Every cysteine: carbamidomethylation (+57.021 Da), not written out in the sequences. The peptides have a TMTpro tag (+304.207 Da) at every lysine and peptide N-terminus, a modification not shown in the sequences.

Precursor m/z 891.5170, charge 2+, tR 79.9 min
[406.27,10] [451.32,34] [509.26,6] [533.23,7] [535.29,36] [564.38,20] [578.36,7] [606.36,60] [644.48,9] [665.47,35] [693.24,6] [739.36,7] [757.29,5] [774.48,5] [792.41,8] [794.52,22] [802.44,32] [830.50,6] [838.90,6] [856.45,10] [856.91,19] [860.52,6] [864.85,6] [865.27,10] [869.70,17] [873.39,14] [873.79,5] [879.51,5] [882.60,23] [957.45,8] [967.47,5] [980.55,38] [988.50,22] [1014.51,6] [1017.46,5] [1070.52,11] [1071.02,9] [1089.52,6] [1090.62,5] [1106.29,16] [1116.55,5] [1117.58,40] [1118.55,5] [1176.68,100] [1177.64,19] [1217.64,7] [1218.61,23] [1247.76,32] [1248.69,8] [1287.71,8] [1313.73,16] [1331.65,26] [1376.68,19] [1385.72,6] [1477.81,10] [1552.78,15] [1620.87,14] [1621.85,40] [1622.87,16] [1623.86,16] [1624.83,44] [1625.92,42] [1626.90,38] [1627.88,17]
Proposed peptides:
1. TEAPVWETLK - 99%
Calculated monoisotopic mass: 1781.0220 Da | Mass error: -1.4 ppm | Matched intensity: 56% | Cleavages seen: 8 of 9 | Source protein: ABC transporter permease protein (KY5_5631, A0A291QG18) | Residues: 119-128 | Protein's organism: Streptomyces formicae | Precursor neutral mass: 1781.019 Da | Order taken from the database: P4-V5
Ion assignments: 406.27 -> b1, 451.32 -> y1, 535.29 -> b2, 564.38 -> y2, 578.36 -> a3, 606.36 -> b3, 665.47 -> y3, 774.48 -> a5, 794.52 -> y4, 802.44 -> b5, 882.60 -> p-H2O++, 980.55 -> y5, 988.50 -> b6, 1089.52 -> a7, 1117.58 -> b7, 1118.55 -> b7 M+1, 1176.68 -> y7, 1177.64 -> y7 M+1, 1218.61 -> b8, 1247.76 -> y8, 1248.69 -> y8 M+1, 1313.73 -> b9-H2O, 1331.65 -> b9, 1376.68 -> y9

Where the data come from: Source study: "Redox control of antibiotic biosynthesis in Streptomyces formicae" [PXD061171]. Organism of origin: Streptomyces formicae. Recorded for this sample: material: whole-cell biomass; medium: SFM agar; time: 5 days growth. The digest was prepared with trypsin. Acquired on Orbitrap Eclipse with CID. Fragment masses are of low resolution, good to about 0.5 m/z.